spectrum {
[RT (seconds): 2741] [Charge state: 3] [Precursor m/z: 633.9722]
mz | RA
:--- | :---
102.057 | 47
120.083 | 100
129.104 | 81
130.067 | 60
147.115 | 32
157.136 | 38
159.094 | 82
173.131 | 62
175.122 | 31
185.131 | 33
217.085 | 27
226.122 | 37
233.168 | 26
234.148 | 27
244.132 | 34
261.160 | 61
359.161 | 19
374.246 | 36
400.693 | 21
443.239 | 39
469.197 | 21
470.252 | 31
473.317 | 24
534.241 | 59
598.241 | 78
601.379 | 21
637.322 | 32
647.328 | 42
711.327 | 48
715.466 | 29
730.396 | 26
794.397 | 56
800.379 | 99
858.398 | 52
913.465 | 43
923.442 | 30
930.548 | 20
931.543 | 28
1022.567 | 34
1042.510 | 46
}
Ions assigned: 102.057 = immonium E, 120.083 = immonium F, 175.122 = y1, 400.693 = b7++, 469.197 = y3, 534.241 = y4-CH4SO, 598.241 = y4, 647.328 = y5-CH4SO, 711.327 = y5, 794.397 = y6-CH4SO, 800.379 = b7, 858.398 = y6, 913.465 = b8, 923.442 = y7-CH4SO, 1042.510 = b9
Candidate peptides:
* LTNHGYNIEFIEM[+15.9949]M[+15.9949]R, probability 99%
Modified residues: oxidation on M13 and oxidation on M14
Elemental formula: C82H126N22O26S2
Calculated mass: 1898.8655 Da
Mass error: +15.4 ppm
Share of listed intensity explained: 45%
Protein: DNA-directed RNA polymerase subunit epsilon (rnpZA, A0A1D2KQ32)
Protein positions: 37-51
Order not shown by the fragments: L1-N7

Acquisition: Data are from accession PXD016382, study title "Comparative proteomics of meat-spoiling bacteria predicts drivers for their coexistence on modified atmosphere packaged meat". Proteins were cut into peptides with trypsin. Spectra were recorded on Q Exactive HF-X using HCD fragmentation.